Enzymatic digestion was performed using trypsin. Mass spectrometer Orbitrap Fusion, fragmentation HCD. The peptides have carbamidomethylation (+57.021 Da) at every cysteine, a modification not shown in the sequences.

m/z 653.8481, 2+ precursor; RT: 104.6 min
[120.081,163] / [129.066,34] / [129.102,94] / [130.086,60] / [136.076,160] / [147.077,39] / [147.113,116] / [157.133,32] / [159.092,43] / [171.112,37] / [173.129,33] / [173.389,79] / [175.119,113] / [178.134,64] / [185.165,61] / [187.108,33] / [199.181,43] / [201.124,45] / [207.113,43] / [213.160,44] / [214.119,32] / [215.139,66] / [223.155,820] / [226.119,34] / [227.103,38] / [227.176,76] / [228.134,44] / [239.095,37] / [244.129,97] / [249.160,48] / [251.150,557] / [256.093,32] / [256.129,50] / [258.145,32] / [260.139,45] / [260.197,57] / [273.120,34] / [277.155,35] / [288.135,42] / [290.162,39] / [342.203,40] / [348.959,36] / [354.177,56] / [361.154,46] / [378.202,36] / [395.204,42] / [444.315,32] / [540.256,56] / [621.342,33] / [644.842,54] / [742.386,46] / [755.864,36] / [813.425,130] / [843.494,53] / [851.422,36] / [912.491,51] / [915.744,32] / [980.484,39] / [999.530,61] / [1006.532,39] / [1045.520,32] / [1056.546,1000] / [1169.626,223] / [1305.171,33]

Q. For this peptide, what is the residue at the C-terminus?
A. The residue is arginine (R).

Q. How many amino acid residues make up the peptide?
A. The peptide is 12 residues long.

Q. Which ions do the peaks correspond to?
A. 120.08: immonium F; 171.11: IG internal; 175.12: y1; 187.11: SV internal; 223.16: a2; 226.12: GSV-H2O internal; 244.13: GSV internal; 251.15: b2; 258.15: IGS internal; 290.16: b3-H2O; 395.20: b4; 644.84: prec-H2O++; 742.39: y6; 813.43: y7; 912.49: y8; 999.53: y9; 1056.55: y10; 1169.63: y11

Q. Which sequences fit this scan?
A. HIGSVASFFVSR [99%]

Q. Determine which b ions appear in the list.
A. b2 and b4.